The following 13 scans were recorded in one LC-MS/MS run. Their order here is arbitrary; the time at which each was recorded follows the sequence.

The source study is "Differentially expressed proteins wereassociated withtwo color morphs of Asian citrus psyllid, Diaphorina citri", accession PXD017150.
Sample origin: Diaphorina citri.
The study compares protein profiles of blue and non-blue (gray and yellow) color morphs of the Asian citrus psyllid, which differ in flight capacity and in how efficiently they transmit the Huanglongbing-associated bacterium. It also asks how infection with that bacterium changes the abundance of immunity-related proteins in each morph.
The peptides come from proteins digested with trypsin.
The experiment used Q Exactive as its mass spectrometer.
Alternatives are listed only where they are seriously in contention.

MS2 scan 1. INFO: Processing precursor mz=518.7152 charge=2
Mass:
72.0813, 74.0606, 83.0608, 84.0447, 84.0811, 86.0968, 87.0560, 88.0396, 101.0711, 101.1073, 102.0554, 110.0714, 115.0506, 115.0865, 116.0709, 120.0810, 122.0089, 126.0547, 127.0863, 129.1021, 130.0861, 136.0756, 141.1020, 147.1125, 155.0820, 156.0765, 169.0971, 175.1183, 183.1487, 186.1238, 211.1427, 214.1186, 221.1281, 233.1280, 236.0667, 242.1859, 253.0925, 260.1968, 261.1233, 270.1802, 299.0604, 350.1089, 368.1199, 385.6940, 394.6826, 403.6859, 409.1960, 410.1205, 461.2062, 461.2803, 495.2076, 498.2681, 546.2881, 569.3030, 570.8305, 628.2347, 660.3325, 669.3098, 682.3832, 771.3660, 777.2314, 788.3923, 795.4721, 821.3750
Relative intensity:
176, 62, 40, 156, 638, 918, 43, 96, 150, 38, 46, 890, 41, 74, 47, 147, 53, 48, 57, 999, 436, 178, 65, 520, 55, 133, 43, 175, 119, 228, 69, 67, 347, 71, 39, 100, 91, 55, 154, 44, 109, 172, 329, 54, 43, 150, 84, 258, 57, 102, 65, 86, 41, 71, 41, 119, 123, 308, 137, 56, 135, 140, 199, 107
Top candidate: DDHPYC(+45.99)IK
Chance of being right: 99%
Fragment assignments: 147.1125 (y1 +K), 260.1968 (y2 +I), 409.1960 (y3 +C(+45.99)), 669.3098 (y5 +PY), 403.6859 (y6++ +H), 461.2062 (y7++ +D), 368.1199 (b3 +DDH), 628.2347 (b5 +PY), 777.2314 (b6 +C(+45.99)), 129.1021 (y1-H2O), 130.0861 (y1-NH3), 242.1859 (y2-H2O), 350.1089 (b3-H2O), 88.0396 (a1), 233.1280 (internal PY-CO), 253.0925 (internal DH), 261.1233 (internal PY), 410.1205 (internal PYC(+45.99)), 84.0811 (immonium K-NH3), 86.0968 (immonium L/I), 101.1073 (immonium K), 110.0714 (immonium H), 136.0756 (immonium Y)
tR = 23.4 min

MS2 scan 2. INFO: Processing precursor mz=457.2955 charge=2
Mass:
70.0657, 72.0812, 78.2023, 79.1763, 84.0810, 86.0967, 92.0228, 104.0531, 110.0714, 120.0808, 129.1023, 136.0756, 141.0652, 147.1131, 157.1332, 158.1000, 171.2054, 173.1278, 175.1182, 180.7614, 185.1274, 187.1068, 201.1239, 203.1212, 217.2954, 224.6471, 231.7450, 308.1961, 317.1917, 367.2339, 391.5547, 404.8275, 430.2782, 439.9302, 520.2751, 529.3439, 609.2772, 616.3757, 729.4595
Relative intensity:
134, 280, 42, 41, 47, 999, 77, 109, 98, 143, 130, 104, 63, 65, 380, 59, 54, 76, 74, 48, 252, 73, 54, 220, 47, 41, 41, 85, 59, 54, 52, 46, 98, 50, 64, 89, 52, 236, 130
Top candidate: AIISVLAAR
Chance of being right: 99%
Fragment assignments: 175.1182 (y1 +R), 317.1917 (y3 +AA), 430.2782 (y4 +L), 529.3439 (y5 +V), 616.3757 (y6 +S), 729.4595 (y7 +I), 185.1274 (b2 +AI), 367.2339 (b4-H2O), 157.1332 (a2), 173.1278 (internal IS-CO), 187.1068 (internal SV), 201.1239 (internal IS), 72.0812 (immonium V), 86.0967 (immonium L/I)
tR = 40.8 min

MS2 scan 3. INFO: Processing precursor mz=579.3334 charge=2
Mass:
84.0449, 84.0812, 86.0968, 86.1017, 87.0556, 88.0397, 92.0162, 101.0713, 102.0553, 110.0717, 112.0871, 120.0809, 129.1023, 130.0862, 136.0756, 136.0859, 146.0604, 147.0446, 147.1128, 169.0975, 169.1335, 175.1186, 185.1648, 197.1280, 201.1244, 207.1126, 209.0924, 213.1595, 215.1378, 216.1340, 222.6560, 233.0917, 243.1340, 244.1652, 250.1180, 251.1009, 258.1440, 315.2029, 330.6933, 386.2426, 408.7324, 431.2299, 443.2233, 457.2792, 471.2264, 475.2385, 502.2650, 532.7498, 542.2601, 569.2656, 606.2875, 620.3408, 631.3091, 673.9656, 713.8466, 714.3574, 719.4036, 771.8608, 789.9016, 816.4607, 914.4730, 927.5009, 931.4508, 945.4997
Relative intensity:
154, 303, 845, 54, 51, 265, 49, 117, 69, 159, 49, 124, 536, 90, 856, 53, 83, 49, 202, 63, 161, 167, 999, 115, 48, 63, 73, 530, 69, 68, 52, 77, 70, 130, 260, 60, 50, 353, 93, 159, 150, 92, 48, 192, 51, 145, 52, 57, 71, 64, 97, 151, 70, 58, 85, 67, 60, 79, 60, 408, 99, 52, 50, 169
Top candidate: VIEPVYAAPAK
Chance of being right: 99%
Fragment assignments: 147.1128 (y1 +K), 315.2029 (y3 +PA), 386.2426 (y4 +A), 457.2792 (y5 +A), 620.3408 (y6 +Y), 719.4036 (y7 +V), 816.4607 (y8 +P), 408.7324 (y8++), 945.4997 (y9 +E), 213.1595 (b2 +VI), 129.1023 (y1-H2O), 130.0862 (y1-NH3), 201.1244 (y2-NH3), 927.5009 (y9-H2O), 185.1648 (a2), 169.0975 (internal AP), 169.1335 (internal PV-CO), 197.1280 (internal PV), 215.1378 (internal IE-CO), 243.1340 (internal IE), 431.2299 (internal PVYA), 502.2650 (internal PVYAA), 84.0449 (immonium E-H2O), 84.0812 (immonium K-NH3), 86.0968 (immonium L/I), 102.0553 (immonium E), 136.0756 (immonium Y)
tR = 27.5 min

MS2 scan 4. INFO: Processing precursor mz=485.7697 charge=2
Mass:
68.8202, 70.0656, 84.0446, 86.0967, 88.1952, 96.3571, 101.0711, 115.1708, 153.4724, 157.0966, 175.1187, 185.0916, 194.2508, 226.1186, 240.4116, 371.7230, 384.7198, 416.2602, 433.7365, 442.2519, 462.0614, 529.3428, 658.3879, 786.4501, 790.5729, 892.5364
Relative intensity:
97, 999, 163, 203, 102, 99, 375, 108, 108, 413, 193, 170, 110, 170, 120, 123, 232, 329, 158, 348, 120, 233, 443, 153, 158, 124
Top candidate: SPQEILQR
Chance of being right: 99%
Fragment assignments: 175.1187 (y1 +R), 416.2602 (y3 +LQ), 529.3428 (y4 +I), 658.3879 (y5 +E), 786.4501 (y6 +Q), 442.2519 (y7++ +P), 185.0916 (b2 +SP), 384.7198 (y6-H2O++), 433.7365 (y7-NH3++), 157.0966 (a2), 226.1186 (internal PQ), 70.0656 (immonium P), 84.0446 (immonium E-H2O), 86.0967 (immonium L/I), 101.0711 (immonium Q)
tR = 21.3 min

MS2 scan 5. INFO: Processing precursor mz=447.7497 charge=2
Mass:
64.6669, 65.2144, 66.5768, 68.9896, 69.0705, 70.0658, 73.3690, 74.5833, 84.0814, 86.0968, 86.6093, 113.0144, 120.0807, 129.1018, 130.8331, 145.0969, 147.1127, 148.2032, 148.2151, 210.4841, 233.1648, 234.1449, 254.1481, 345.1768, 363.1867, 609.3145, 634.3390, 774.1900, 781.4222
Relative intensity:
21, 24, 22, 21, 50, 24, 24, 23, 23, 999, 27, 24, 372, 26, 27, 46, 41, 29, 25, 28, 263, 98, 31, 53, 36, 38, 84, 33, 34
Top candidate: IFGTLESK
Chance of being right: 99%
Fragment assignments: 147.1127 (y1 +K), 234.1449 (y2 +S), 363.1867 (y3 +E), 634.3390 (y6 +GTL), 129.1018 (y1-H2O), 345.1768 (y3-H2O), 233.1648 (a2), 84.0814 (immonium K-NH3), 86.0968 (immonium L/I), 120.0807 (immonium F)
tR = 28.1 min

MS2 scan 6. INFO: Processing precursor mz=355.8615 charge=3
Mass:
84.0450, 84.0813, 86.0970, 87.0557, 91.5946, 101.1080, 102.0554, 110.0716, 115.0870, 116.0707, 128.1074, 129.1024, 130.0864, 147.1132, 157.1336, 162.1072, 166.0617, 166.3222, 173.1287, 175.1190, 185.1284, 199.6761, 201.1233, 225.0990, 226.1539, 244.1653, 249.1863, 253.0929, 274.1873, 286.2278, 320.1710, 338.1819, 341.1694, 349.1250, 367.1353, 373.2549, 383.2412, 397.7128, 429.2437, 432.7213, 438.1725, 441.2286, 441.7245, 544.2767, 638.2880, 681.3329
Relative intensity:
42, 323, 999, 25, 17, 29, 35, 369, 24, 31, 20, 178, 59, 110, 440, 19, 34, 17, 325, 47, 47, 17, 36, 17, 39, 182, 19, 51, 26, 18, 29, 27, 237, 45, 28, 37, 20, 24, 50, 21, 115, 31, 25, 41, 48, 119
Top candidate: ALSIHDNAPK
Chance of being right: 99%
Fragment assignments: 147.1132 (y1 +K), 244.1653 (y2 +P), 429.2437 (y4 +NA), 544.2767 (y5 +D), 681.3329 (y6 +H), 341.1694 (y6++), 397.7128 (y7++ +I), 441.2286 (y8++ +S), 185.1284 (b2 +AL), 129.1024 (y1-H2O), 130.0864 (y1-NH3), 226.1539 (y2-H2O), 432.7213 (y8-NH3++), 157.1336 (a2), 173.1287 (internal LS-CO), 201.1233 (internal LS), 225.0990 (internal HD-CO), 253.0929 (internal HD), 320.1710 (internal SIH-H2O), 338.1819 (internal SIH), 367.1353 (internal HDN), 438.1725 (internal HDNA), 84.0813 (immonium K-NH3), 86.0970 (immonium L/I), 87.0557 (immonium N), 101.1080 (immonium K), 110.0716 (immonium H)
tR = 13.6 min

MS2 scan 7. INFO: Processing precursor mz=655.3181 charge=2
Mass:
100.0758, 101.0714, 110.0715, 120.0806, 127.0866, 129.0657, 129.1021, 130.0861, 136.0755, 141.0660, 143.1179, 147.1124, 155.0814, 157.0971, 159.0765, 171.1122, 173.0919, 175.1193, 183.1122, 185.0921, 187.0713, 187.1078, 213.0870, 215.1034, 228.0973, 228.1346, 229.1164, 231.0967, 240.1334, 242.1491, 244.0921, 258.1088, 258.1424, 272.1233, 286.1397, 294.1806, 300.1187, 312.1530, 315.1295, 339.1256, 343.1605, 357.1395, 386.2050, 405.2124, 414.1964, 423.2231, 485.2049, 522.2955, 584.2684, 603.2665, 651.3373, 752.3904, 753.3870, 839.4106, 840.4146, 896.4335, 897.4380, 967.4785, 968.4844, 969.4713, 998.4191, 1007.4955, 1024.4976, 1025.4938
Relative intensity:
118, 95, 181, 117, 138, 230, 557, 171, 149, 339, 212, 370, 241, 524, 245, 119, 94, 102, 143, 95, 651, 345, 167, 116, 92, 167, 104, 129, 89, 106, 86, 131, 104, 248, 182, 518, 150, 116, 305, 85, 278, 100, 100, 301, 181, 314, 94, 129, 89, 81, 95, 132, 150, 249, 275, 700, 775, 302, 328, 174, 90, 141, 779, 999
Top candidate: ADVGAGSTEVEFK
Chance of being right: 99%
Fragment assignments: 147.1124 (y1 +K), 294.1806 (y2 +F), 423.2231 (y3 +E), 522.2955 (y4 +V), 651.3373 (y5 +E), 752.3904 (y6 +T), 839.4106 (y7 +S), 896.4335 (y8 +G), 967.4785 (y9 +A), 1024.4976 (y10 +G), 187.0713 (b2 +AD), 286.1397 (b3 +V), 343.1605 (b4 +G), 414.1964 (b5 +A), 129.1021 (y1-H2O), 130.0861 (y1-NH3), 405.2124 (y3-H2O), 159.0765 (a2), 258.1424 (a3), 386.2050 (a5), 228.1346 (internal VGA), 272.1233 (internal DVG), 120.0806 (immonium F), 897.4380 (y8 isotope), 968.4844 (y9 isotope), 1025.4938 (y10 isotope)
tR = 29.1 min

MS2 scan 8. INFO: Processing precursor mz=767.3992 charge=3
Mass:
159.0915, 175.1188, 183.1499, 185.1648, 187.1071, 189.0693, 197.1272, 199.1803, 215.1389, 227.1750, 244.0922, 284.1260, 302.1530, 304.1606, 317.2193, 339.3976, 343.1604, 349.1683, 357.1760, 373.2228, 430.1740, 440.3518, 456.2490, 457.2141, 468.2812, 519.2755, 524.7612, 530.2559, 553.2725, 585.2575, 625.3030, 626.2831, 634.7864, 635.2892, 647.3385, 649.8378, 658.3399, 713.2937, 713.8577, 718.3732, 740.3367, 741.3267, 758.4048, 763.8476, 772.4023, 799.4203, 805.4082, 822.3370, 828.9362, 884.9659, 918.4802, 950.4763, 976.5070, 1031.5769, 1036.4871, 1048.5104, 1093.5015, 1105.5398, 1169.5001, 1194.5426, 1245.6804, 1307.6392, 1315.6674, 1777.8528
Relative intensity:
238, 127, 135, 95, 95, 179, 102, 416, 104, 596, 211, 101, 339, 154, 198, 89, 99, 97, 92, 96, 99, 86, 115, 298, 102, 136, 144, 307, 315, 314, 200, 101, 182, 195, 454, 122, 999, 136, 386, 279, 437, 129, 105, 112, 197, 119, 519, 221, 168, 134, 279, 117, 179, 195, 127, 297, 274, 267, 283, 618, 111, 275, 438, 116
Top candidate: MGIVDQLVEPLGPGLNHPEER
Chance of being right: 99%
Fragment assignments: 175.1188 (y1 +R), 304.1606 (y2 +E), 530.2559 (y4 +PE), 1048.5104 (y9), 524.7612 (y9++), 1105.5398 (y10 +G), 553.2725 (y10++), 1315.6674 (y12 +PL), 658.3399 (y12++), 772.4023 (y14++ +VE), 828.9362 (y15++ +L), 950.4763 (y17++ +DQ), 189.0693 (b2 +MG), 302.1530 (b3 +I), 713.8577 (y13-H2O++), 343.1604 (internal VDQ), 357.1760 (internal DQL)
Further peaks fit a co-eluting peptide: RDGQPADWQDVILSAGASDGIK [z=3] - 317.2193 (y3), 457.2141 (b4), 519.2755 (y5), 625.3030 (b6), 647.3385 (y7), 718.3732 (y8), 805.4082 (y9), 1031.5769 (y11), 1169.5001 (b10)
tR = 60.4 min

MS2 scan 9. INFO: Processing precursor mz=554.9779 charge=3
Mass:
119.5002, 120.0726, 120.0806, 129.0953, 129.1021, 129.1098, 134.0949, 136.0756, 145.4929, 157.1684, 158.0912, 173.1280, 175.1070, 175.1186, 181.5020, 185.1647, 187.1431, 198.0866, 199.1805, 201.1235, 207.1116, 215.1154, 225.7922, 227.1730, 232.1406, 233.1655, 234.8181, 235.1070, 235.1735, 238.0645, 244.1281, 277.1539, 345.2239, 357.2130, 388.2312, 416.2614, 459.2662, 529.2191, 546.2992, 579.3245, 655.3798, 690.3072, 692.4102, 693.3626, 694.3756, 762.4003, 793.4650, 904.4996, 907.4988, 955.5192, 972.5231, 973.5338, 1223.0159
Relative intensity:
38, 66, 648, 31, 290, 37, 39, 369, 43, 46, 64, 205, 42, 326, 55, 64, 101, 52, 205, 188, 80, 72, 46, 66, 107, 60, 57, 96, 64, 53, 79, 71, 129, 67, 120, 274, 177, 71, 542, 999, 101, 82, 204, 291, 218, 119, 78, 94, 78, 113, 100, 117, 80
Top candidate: KDIAQVTNTIYALGR
Chance of being right: 99%
Fragment assignments: 175.1186 (y1 +R), 232.1406 (y2 +G), 345.2239 (y3 +L), 416.2614 (y4 +A), 579.3245 (y5 +Y), 692.4102 (y6 +I), 907.4988 (y8 +NT), 244.1281 (b2 +KD), 357.2130 (b3 +I), 655.3798 (b6 +AQV), 158.0912 (y1-NH3), 215.1154 (y2-NH3), 136.0756 (immonium Y)
tR = 48.8 min

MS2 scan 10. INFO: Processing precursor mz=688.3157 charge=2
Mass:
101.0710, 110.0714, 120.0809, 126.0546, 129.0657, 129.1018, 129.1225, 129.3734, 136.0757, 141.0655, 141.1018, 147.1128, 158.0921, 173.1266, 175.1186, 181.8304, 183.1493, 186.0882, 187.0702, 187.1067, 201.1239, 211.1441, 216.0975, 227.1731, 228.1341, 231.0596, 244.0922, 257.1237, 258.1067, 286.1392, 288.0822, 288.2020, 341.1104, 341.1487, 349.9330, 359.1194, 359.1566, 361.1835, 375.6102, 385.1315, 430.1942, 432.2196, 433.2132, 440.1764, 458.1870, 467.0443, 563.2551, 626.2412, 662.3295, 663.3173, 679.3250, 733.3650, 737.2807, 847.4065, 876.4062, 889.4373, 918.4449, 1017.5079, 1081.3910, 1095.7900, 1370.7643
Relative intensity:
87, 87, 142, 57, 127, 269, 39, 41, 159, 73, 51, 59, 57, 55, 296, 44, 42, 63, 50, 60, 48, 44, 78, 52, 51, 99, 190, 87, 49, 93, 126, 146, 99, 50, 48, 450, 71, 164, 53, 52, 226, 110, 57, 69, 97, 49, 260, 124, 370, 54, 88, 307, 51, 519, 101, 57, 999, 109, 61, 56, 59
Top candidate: AGDDVANAVMAGER
Chance of being right: 99%
Fragment assignments: 175.1186 (y1 +R), 361.1835 (y3 +GE), 432.2196 (y4 +A), 563.2551 (y5 +M), 662.3295 (y6 +V), 733.3650 (y7 +A), 847.4065 (y8 +N), 918.4449 (y9 +A), 1017.5079 (y10 +V), 129.0657 (b2 +AG), 244.0922 (b3 +D), 359.1194 (b4 +D), 458.1870 (b5 +V), 158.0921 (y1-NH3), 341.1104 (b4-H2O), 440.1764 (b5-H2O), 626.2412 (b7-NH3), 101.0710 (a2), 216.0975 (a3), 430.1942 (a5), 186.0882 (internal AN), 187.0702 (internal GE), 231.0596 (internal DD), 257.1237 (internal ANA), 258.1067 (internal AGE), 286.1392 (internal DVA), 288.0822 (internal GDD)
tR = 33.5 min

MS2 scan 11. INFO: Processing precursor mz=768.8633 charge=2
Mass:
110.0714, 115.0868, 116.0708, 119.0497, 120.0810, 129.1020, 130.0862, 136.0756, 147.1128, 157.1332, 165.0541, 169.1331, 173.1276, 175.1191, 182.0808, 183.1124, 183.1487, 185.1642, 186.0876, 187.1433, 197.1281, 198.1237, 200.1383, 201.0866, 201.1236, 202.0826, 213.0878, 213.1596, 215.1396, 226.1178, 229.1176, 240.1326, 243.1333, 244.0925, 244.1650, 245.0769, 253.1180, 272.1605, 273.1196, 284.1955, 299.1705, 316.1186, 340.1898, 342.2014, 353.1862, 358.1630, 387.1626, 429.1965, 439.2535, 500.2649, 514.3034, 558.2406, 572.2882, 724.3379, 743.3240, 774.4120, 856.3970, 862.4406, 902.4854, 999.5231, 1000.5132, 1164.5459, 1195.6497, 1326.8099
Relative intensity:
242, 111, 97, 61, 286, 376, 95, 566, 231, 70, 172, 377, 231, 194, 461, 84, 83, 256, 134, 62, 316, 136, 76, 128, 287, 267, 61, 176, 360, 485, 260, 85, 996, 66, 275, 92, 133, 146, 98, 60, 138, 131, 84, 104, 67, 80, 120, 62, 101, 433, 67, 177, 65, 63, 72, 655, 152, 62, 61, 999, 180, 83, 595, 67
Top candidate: LDEAEINAINSGGAY
Chance of being right: 99%
Fragment assignments: 182.0808 (y1 +Y), 253.1180 (y2 +A), 229.1176 (b2 +LD), 358.1630 (b3 +E), 429.1965 (b4 +A), 558.2406 (b5 +E), 856.3970 (b8 +INA), 201.1236 (a2), 136.0756 (immonium Y)
tR = 50.8 min

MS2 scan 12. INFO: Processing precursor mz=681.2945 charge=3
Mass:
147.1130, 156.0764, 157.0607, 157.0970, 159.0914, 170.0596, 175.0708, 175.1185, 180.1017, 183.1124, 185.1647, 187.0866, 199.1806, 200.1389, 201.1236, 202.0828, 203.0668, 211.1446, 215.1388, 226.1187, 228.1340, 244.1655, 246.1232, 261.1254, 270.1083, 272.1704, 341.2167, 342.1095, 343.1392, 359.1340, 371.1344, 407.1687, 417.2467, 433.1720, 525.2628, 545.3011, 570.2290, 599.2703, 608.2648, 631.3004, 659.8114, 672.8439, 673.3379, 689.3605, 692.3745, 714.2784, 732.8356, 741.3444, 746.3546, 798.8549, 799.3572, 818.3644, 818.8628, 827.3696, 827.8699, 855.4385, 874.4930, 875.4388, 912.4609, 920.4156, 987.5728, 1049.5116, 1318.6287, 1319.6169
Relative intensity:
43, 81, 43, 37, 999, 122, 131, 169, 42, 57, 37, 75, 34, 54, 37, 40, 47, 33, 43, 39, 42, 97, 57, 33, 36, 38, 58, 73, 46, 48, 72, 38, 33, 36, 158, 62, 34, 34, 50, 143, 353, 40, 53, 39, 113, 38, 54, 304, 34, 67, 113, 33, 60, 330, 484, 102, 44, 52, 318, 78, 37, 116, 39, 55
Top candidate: DSWGDYGPDHGYFQIER
Chance of being right: 99%
Fragment assignments: 175.1185 (y1 +R), 417.2467 (y3 +IE), 545.3011 (y4 +Q), 692.3745 (y5 +F), 855.4385 (y6 +Y), 912.4609 (y7 +G), 1049.5116 (y8 +H), 525.2628 (y8++), 631.3004 (y10++ +PD), 1318.6287 (y11 +G), 659.8114 (y11++), 741.3444 (y12++ +Y), 798.8549 (y13++ +D), 827.3696 (y14++ +G), 920.4156 (y15++ +W), 203.0668 (b2 +DS), 732.8356 (y12-NH3++), 818.3644 (y14-H2O++), 818.8628 (y14-NH3++), 371.1344 (b3-H2O), 175.0708 (a2), 270.1083 (internal GPD), 359.1340 (internal WGD), 407.1687 (internal GPDH), 433.1720 (internal DYGP), 570.2290 (internal PDHGY), 159.0914 (immonium W), 799.3572 (y13++ isotope), 827.8699 (y14++ isotope)
tR = 53.2 min

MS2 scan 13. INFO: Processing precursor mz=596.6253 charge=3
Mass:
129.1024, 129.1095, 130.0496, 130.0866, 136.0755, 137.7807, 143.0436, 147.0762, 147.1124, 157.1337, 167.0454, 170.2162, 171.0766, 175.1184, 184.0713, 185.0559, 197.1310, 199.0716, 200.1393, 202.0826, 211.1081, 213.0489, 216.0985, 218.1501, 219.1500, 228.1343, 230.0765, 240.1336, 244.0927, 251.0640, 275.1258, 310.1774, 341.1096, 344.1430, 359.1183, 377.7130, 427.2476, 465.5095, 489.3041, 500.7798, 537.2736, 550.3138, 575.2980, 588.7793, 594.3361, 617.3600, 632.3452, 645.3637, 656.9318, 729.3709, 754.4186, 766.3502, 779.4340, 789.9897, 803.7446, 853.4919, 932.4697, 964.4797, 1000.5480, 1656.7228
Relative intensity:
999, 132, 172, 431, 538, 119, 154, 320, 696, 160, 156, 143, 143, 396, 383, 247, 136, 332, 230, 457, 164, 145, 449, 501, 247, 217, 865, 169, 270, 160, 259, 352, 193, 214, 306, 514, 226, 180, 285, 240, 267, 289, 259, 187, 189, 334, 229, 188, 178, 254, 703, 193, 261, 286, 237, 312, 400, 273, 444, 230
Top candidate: NDTNEDVFVHQSAIAK
Chance of being right: 99%
Fragment assignments: 147.1124 (y1 +K), 218.1501 (y2 +A), 489.3041 (y5 +SAI), 617.3600 (y6 +Q), 754.4186 (y7 +H), 377.7130 (y7++), 853.4919 (y8 +V), 427.2476 (y8++), 1000.5480 (y9 +F), 500.7798 (y9++), 550.3138 (y10++ +V), 729.3709 (y13++ +NED), 230.0765 (b2 +ND), 129.1024 (y1-H2O), 130.0866 (y1-NH3), 200.1393 (y2-H2O), 213.0489 (b2-NH3), 202.0826 (a2), 341.1096 (internal NED-H2O), 344.1430 (internal EDV), 359.1183 (internal NED)
tR = 28.8 min